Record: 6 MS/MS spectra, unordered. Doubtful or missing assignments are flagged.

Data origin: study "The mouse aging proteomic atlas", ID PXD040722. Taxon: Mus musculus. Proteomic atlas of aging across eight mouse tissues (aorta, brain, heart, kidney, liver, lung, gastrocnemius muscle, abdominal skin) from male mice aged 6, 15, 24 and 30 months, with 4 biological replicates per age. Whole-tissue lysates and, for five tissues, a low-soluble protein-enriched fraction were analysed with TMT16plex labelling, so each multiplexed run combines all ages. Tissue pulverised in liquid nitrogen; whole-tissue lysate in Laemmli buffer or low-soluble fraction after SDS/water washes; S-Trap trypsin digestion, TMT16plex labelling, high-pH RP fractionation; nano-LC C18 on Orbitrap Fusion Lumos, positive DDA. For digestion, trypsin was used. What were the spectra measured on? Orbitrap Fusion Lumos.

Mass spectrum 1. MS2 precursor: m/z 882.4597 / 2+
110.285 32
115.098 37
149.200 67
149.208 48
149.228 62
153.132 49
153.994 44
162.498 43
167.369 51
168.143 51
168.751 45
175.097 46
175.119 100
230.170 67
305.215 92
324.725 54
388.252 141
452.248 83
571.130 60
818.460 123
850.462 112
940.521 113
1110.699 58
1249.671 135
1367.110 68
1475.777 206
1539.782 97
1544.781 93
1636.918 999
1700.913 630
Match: unknown

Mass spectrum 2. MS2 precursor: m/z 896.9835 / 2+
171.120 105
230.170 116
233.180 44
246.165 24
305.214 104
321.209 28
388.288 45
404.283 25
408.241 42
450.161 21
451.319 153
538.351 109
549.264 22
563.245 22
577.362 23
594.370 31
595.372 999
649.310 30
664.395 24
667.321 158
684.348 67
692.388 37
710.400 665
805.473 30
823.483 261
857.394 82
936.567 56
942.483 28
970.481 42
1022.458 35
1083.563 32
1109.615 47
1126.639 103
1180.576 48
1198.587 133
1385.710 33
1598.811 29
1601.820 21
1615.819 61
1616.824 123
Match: not identified

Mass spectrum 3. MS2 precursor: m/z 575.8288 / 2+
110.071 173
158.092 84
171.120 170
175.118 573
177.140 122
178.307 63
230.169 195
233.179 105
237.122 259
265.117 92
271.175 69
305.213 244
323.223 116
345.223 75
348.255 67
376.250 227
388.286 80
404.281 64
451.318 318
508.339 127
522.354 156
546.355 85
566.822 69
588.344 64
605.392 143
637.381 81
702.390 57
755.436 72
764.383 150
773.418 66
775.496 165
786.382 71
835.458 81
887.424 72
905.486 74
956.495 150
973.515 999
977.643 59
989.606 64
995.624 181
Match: unassigned

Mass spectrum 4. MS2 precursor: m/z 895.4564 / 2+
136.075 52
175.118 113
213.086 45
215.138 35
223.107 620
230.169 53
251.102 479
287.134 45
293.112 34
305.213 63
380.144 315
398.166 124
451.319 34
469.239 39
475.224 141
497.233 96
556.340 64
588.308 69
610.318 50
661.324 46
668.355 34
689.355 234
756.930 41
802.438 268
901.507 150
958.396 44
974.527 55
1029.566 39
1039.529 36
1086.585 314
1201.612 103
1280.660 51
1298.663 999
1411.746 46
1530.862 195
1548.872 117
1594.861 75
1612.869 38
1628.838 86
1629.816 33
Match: no reliable match

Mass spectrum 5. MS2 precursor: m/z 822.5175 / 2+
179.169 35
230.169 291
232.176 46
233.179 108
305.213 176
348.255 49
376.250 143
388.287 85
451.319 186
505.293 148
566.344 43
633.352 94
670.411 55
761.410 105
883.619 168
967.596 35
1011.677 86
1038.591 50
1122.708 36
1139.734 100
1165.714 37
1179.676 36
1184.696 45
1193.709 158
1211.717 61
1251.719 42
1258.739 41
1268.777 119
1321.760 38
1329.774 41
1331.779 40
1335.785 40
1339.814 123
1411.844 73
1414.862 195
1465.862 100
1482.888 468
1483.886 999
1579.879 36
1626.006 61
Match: (+304.21)-AEQAGK(+304.21)K(+304.21)
Confidence: 20%
Could also be: (+304.21)-EAQAGK(+304.21)K(+304.21) - 15%
Two adjacent residues could be the other way round.
Fragment assignments under the best match:
179.169 35 none
230.169 291 none
232.176 46 none
233.179 108 none
305.213 176 cleaved tag
348.255 49 a1
376.250 143 b1
388.287 85 none
451.319 186 y1
505.293 148 b2
566.344 43 none
633.352 94 b3
670.411 55 none
761.410 105 b5
883.619 168 y2
967.596 35 none
1011.677 86 y4
1038.591 50 none
1122.708 36 y5-NH3
1139.734 100 y5
1165.714 37 a6
1179.676 36 none
1184.696 45 none
1193.709 158 b6
1211.717 61 none
1251.719 42 none
1258.739 41 none
1268.777 119 y6
1321.760 38 none
1329.774 41 none
1331.779 40 none
1335.785 40 none
1339.814 123 none
1411.844 73 none
1414.862 195 none
1465.862 100 none
1482.888 468 none
1483.886 999 none
1579.879 36 none
1626.006 61 none

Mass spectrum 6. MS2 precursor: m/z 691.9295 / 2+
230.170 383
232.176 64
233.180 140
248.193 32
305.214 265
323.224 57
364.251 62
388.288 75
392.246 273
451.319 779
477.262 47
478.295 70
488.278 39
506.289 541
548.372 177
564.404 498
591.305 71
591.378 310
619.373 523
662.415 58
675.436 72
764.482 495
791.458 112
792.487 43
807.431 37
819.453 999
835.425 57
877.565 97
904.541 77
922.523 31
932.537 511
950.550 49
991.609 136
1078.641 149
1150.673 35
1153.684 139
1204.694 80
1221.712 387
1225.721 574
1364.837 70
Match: (+304.21)-SNIAELK(+304.21)
Confidence: 40%
Could also be: (+304.21)-SNIAEIK(+304.21) - 40%
These differ only by I and L, which have the same mass.
Fragment assignments under the best match:
230.170 383 none
232.176 64 none
233.180 140 none
248.193 32 none
305.214 265 cleaved tag
323.224 57 none
364.251 62 a1
388.288 75 none
392.246 273 b1
451.319 779 y1
477.262 47 none
478.295 70 a2
488.278 39 b2-H2O
506.289 541 b2
548.372 177 none
564.404 498 y2
591.305 71 none
591.378 310 a3
619.373 523 b3
662.415 58 none
675.436 72 y3-H2O
764.482 495 y4
791.458 112 a5
792.487 43 none
807.431 37 none
819.453 999 b5
835.425 57 none
877.565 97 y5
904.541 77 a6
922.523 31 none
932.537 511 b6
950.550 49 none
991.609 136 y6
1078.641 149 none
1150.673 35 none
1153.684 139 none
1204.694 80 none
1221.712 387 none
1225.721 574 none
1364.837 70 none